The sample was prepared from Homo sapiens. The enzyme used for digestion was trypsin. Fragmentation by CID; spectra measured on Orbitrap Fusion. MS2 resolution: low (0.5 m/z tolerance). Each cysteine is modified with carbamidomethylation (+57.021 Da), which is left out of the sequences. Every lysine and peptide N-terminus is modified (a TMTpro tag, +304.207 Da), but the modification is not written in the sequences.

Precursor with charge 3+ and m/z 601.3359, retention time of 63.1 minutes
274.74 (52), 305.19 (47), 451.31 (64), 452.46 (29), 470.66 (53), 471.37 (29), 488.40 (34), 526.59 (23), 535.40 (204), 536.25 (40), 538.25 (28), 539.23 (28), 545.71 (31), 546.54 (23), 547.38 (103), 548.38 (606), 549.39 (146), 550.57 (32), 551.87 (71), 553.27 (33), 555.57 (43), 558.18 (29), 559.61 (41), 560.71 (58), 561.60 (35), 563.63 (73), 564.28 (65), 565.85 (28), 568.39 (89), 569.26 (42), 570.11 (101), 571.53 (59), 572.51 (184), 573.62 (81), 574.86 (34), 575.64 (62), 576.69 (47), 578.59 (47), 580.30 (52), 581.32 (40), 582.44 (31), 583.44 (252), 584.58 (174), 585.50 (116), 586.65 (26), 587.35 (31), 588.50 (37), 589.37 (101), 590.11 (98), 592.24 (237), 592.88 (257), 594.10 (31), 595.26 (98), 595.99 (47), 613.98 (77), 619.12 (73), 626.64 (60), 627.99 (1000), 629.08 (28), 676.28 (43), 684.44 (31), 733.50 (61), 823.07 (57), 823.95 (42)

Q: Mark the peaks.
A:
- 451.31: y1
- 548.38: y2
- 733.50: y4
- 684.44: b3
- 535.40: b6^2
- 627.99: b8^2
- 549.39: y2+i

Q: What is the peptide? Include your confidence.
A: HLEQQEGQPK (confidence 0.99)

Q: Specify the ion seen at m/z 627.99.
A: What appears at m/z 627.99 is b8^2, namely the first 8 residues (HLEQQEGQ), charge 2+.